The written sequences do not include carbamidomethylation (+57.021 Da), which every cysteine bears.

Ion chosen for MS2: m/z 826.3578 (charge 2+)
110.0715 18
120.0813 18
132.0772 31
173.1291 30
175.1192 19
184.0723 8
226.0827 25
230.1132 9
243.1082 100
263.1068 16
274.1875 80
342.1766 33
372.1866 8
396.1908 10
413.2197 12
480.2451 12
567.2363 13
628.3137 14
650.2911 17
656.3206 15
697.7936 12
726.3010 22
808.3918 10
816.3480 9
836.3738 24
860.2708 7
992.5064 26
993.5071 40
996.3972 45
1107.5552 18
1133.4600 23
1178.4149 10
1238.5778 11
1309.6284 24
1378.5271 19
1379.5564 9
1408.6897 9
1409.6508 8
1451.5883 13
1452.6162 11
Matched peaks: 175.12 = y1+ +R | 274.19 = y2+ +V | 650.29 = y5+ +TCD | 836.37 = y6+ +W | 996.40 = y7+ +C | 1133.46 = y8+ +H | 567.24 = y8++ | 697.79 = y11++ +GGF | 1451.59 = y12+ +G | 726.30 = y12++ | 372.19 = b5+ | 656.32 = b7+ +FH | 816.35 = b8+ +C | 1378.53 = b12+ | 173.13 = a2+ | 110.07 = Imm-H | 120.08 = Imm-F
Rank 1: SLGGGFHCWTCDVR
Est. probability: 99%
Molecular formula: C70H102N22O21S2
Precursor mass error: -1.3 ppm
Explained intensity: 46%
Cleavages seen: 9 of 13
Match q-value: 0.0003
Source protein: Glycine amidinotransferase, mitochondrial (GATM, P50440)
Residues: 400-413
Taxon: Homo sapiens
Measured neutral mass: 1650.701 Da

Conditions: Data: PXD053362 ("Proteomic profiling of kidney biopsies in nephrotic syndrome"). The sample under study is from Homo sapiens. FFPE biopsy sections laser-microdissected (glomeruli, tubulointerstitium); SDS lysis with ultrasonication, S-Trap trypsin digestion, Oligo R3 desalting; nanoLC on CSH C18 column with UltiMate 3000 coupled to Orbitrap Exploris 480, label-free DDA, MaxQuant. Enzyme: trypsin. Precursors were fragmented using HCD; instrument: Orbitrap Exploris 480.